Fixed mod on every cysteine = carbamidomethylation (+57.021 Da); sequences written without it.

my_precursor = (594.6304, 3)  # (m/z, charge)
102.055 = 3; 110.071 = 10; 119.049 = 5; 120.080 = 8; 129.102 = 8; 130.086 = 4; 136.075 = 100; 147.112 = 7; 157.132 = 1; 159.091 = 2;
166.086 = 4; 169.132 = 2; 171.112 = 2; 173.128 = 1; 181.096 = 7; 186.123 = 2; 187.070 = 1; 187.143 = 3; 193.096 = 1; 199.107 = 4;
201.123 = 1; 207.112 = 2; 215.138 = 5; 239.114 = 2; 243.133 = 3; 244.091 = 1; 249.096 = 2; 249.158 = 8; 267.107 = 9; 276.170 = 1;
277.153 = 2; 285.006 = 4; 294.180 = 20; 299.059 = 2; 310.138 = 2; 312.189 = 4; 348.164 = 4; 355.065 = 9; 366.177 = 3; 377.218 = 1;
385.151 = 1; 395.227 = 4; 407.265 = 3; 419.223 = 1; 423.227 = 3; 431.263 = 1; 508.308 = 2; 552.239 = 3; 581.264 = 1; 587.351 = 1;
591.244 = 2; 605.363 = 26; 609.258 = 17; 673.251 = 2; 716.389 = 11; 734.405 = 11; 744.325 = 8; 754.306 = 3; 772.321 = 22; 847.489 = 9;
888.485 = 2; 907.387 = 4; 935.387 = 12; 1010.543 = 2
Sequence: HEVGEGYYIEPTIFK, 99%
Modifications: none; Molecular formula: C84H120N18O25; Calculated mass: 1780.8672 Da; Error: +1.2 ppm; Backbone bonds with an ion: 12 of 14; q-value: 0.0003; Measured neutral mass: 1780.869 Da
Interpreted peaks:
  102.055 imm. E
  110.071 imm. H
  120.080 imm. F
  129.102 y1-H2O
  130.086 y1-NH3
  136.075 imm. Y
  147.112 y1
  171.112 internal PT-CO
  181.096 internal PT-H2O
  187.070 internal GE
  187.143 internal TI-CO
  199.107 internal PT
  215.138 internal TI
  239.114 a2
  243.133 internal IE
  244.091 internal GEG
  249.096 b2-H2O
  267.107 b2
  276.170 y2-H2O
  277.153 y2-NH3
  294.180 y2
  312.189 internal PTI
  348.164 b3-H2O
  366.177 b3
  407.265 y3
  508.308 y4
  552.239 b5
  581.264 a6
  587.351 y5-H2O
  591.244 b6-H2O
  605.363 y5
  609.258 b6
  716.389 y6-H2O
  734.405 y6
  744.325 a7
  754.306 b7-H2O
  772.321 b7
  847.489 y7
  907.387 a8
  935.387 b8
  1010.543 y8

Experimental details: Protease used: trypsin. Mass spectrometer: Q Exactive. Multiply charged fragments may be listed at their singly charged m/z, since the data were charge-deconvoluted.